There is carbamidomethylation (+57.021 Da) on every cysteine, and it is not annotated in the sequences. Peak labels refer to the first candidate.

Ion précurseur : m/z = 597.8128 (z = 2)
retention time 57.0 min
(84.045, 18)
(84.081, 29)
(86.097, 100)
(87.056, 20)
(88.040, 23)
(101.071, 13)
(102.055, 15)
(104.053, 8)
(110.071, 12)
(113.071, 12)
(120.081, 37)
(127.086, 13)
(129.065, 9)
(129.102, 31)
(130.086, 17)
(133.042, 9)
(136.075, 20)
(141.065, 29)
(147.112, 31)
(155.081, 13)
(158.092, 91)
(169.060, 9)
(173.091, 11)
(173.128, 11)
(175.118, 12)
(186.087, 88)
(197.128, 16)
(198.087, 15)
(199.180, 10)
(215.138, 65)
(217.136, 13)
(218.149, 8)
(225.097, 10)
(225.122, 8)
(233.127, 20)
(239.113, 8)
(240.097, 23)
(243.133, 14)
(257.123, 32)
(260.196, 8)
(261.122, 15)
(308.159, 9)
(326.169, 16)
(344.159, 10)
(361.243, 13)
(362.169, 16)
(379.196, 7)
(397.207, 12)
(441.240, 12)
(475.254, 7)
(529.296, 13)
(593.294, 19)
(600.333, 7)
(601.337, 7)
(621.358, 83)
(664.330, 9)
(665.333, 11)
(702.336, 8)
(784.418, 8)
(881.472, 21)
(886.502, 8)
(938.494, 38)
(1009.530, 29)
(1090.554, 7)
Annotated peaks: 147.112 y1; 260.196 y2; 361.243 y3; 621.358 y5; 784.418 y6; 881.472 y7; 441.240 y7++; 938.494 y8; 1009.530 y9; 186.087 b2; 257.123 b3; 129.102 y1-H2O; 130.086 y1-NH3; 169.060 b2-NH3; 239.113 b3-H2O; 240.097 b3-NH3; 87.056 a1; 158.092 a2; 101.071 internal AG-CO; 127.086 internal GP-CO; 129.065 internal AG; 155.081 internal GP; 197.128 internal TL-H2O; 215.138 internal TL; 233.127 internal PY-CO; 261.122 internal PY; 344.159 internal PYT-H2O; 362.169 internal PYT; 475.254 internal PYTL; 84.081 immonium K-NH3; 86.097 immonium L/I; 136.075 immonium Y
Match: NAAGPYPYTLK (confidence 99%)
Elemental formula: C56H83N13O16
Theoretical neutral mass: 1193.6081 Da
Source protein: Heterogeneous nuclear ribonucleoprotein L (HNRNPL, A0A671UQ52)
Protein positions: 499-509
Measured neutral mass: 1193.611 Da
Order not shown by the fragments: N1-A2, P7-Y8

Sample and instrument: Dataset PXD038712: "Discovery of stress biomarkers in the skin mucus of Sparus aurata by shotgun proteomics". Species sampled: Sparus aurata. The sample: material: skin mucus; treatment: hypoxia. Proteins were digested with trypsin. The data come from Q Exactive.